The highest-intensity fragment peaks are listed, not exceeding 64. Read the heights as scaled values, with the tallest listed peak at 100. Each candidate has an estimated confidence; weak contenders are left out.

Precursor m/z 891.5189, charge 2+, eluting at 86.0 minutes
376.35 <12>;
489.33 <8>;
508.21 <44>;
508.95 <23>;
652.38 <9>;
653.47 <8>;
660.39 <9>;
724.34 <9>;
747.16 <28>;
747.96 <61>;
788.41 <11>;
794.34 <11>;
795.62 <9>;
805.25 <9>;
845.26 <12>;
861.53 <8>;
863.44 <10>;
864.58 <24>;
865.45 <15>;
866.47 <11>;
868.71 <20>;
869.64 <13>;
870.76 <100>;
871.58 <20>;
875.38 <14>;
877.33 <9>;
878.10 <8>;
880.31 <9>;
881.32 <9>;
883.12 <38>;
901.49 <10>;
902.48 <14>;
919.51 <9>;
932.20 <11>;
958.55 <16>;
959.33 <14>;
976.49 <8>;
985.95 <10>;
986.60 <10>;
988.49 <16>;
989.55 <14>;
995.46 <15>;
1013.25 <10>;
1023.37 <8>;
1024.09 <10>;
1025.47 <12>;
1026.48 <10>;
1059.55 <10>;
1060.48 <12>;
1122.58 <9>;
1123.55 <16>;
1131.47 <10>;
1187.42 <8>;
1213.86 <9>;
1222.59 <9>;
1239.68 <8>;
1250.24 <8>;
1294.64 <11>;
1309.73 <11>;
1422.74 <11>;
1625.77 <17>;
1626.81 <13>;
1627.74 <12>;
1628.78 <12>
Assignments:
376.35,y1 +K[+229.1629]
489.33,y2 +L
652.38,y3 +Y
794.34,y5 +AA
1122.58,y8 +QEA
660.39,b4
788.41,b5 +Q
988.49,b7 +EA
1059.55,b8 +A
976.49,y7-H2O
Rank 1: [+229.1629]-MLSVQEAAAYLK[+229.1629], probable
Mods: a TMT 6/10/11-plex tag on the N-terminus and a TMT 6/10/11-plex tag on K12 | Calculated mass: 1781.0163 Da | Error: +3.9 ppm | Intensity explained: 11% | Bond coverage: 7 of 11 | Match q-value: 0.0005 | From protein: Inner nuclear membrane protein Man1 (Lemd3, Q9WU40) | Observed mass: 1781.023 Da | Stretches of unproven order: M1-V4, E6-A7

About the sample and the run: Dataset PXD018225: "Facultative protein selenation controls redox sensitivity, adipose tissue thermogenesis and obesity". Organism: Mus musculus. The proteins underwent trypsin digestion. The fragmentation method was CID, and the measurements were made on LTQ Orbitrap Velos. Fragment masses are of low resolution, good to about 0.5 m/z.